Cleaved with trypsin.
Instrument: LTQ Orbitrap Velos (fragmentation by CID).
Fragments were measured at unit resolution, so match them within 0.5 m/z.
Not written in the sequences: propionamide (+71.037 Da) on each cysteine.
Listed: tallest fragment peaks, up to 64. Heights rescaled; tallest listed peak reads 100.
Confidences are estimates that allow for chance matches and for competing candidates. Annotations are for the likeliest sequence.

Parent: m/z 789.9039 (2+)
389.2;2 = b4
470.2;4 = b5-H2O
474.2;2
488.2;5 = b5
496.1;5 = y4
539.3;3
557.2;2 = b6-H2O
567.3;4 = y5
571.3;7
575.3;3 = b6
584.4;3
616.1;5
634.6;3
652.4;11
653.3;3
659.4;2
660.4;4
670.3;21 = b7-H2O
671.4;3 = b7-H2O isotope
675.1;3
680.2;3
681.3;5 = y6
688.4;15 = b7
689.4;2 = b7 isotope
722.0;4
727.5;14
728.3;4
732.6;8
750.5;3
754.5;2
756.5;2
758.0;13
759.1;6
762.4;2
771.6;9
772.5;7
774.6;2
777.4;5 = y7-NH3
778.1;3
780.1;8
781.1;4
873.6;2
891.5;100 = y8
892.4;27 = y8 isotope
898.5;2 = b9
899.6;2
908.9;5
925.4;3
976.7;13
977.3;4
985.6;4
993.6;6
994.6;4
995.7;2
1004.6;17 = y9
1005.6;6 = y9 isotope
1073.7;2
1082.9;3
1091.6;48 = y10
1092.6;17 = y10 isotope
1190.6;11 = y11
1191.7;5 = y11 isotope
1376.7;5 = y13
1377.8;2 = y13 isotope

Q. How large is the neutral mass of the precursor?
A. By the relation M = (m/z − 1.00728) × 2, M is 1577.793 Da.

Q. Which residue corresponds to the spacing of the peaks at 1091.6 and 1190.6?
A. The match is valine (V): gap 99.0, residue mass 99.1.

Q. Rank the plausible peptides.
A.
* TTGEVSLPINASFDK: 99%

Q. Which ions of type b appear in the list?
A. b4, b5, b6, b7 and b9.

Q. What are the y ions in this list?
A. y4, y5, y6, y8, y9, y10, y11 and y13.

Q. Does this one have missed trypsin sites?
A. No site was missed.